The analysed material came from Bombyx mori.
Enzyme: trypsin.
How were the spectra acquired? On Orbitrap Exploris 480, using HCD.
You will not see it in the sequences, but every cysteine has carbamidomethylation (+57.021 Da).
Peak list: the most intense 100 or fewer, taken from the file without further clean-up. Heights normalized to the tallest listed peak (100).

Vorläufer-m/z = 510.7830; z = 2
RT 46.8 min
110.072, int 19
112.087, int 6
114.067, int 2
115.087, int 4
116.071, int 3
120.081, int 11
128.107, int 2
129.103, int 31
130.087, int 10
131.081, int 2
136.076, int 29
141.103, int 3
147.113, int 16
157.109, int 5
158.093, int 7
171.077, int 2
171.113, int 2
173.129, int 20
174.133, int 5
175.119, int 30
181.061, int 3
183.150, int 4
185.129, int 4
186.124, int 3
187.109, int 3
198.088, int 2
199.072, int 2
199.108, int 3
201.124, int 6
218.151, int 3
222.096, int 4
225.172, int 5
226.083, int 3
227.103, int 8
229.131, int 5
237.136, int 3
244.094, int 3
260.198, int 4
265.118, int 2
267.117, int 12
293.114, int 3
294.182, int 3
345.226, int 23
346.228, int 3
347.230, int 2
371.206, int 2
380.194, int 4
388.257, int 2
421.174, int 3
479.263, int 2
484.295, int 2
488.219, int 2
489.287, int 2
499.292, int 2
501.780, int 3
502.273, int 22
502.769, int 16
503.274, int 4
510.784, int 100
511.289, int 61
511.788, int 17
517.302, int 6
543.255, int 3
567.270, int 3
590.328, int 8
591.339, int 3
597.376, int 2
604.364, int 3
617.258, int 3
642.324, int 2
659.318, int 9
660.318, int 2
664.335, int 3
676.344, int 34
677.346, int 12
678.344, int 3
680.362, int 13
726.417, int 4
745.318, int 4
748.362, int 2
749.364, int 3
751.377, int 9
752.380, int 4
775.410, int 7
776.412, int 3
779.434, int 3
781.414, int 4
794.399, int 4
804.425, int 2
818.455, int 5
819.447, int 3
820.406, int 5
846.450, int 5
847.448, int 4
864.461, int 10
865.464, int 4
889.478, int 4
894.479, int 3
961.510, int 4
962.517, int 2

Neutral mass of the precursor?
It comes to 1019.551 Da, via (m/z − 1.00728) × 2.

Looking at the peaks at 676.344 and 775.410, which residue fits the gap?
The match is valine (V): gap 99.066, residue mass 99.068.

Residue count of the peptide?
Length: 9 residues.

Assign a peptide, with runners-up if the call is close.
RLSGFDVAR (confidence 99%)

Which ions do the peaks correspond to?
112.09,imm R-NH3
120.08,imm F
157.11,y1-H2O
158.09,y1-NH3
175.12,y1
229.13,y2-NH3
345.23,y3
346.23,y3 13C
501.78,p-H2O 2+
502.27,p-NH3 2+
510.78,p 2+
511.29,p 2+ 13C
511.79,p 2+ 13C2
659.32,b6-NH3
660.32,b6-NH3 13C
676.34,b6
677.35,b6 13C
678.34,b6 13C2
751.38,y7
752.38,y7 13C
775.41,b7
776.41,b7 13C
818.46,a8
846.45,b8
847.45,b8 13C
864.46,y8
865.46,y8 13C

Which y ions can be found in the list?
y1, y3, y7 and y8.

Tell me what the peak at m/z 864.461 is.
The ion observed at m/z 864.461 is y8. It represents the last 8 residues (LSGFDVAR), charge 1+.

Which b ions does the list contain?
b6, b7 and b8.

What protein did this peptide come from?
Glyoxylate reductase/hydroxypyruvate reductase (A0A8R1WG92), residues 210 to 218; number of other genes with the same peptide: 1.